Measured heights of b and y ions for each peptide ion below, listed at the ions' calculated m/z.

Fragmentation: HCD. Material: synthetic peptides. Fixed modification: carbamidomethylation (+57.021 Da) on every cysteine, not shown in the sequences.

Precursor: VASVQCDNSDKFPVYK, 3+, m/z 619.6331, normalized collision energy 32
147.113 553 y1
171.113 999 b2
258.145 293 b3
310.176 639 y2
506.297 730 y4
653.366 223 y5
686.814 351 y11(2+)
750.843 565 y12(2+)
781.461 99 y6
800.377 289 y13(2+)
843.893 540 y14(2+)
879.412 433 y15(2+)
1372.620 208 y11

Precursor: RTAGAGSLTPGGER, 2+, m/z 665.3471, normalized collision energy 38
175.119 999 y1
258.156 31 b2
304.162 25 y2
329.193 30 b3
361.183 26 y3
386.215 33 b4
408.222 69 b9(2+)
418.204 32 y4
457.252 49 b5
514.273 58 b6
515.257 538 y5
601.305 214 b7
616.305 127 y6
714.389 280 b8
729.389 89 y7
815.437 694 b9
816.421 323 y8
873.442 247 y9
944.480 128 y10
969.511 85 b11
1001.501 250 y11
1026.533 87 b12
1072.538 440 y12
1155.575 322 b13
1173.586 558 y13

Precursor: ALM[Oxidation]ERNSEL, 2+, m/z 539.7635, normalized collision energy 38
132.102 642 y1
185.128 708 b2
332.164 117 b3
366.179 30 b6(2+)
409.695 32 b7(2+)
461.206 16 b4
504.245 27 y8(2+)
617.308 80 b5
618.321 401 y5
731.350 150 b6
747.363 999 y6
818.383 219 b7
894.399 863 y7
947.425 220 b8
1007.483 29 y8

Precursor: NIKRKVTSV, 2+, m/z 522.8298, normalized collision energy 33
118.086 427 y1
205.118 501 y2
228.134 204 b2
370.250 206 b6(2+)
409.266 199 y7(2+)
420.774 550 b7(2+)
464.290 380 b8(2+)
640.425 182 b5
689.430 275 y6
739.494 348 b6
817.525 999 y7

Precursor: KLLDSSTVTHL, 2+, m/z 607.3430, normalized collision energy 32
132.102 11 y1
242.186 235 b2
269.161 999 y2
355.270 190 b3
370.208 590 y3
469.277 108 y4
470.297 192 b4
473.266 29 b9(2+)
486.753 5 y9(2+)
541.796 250 b10(2+)
557.329 38 b5
570.325 88 y5
644.361 36 b6
657.357 128 y6
744.389 400 y7
745.409 178 b7
844.477 175 b8
859.416 549 y8
945.525 385 b9
972.500 929 y9
1082.584 17 b10
1085.584 394 y10

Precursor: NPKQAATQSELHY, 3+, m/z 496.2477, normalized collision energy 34
182.081 564 y1
212.103 107 b2
270.150 94 b5(2+)
305.669 75 b6(2+)
319.140 999 y2
340.198 99 b3
356.193 73 b7(2+)
432.224 250 y3
468.257 81 b4
539.294 351 b5
561.267 120 y4
610.331 274 b6
648.299 634 y5
653.331 136 b12(2+)
776.357 81 y6
877.405 154 y7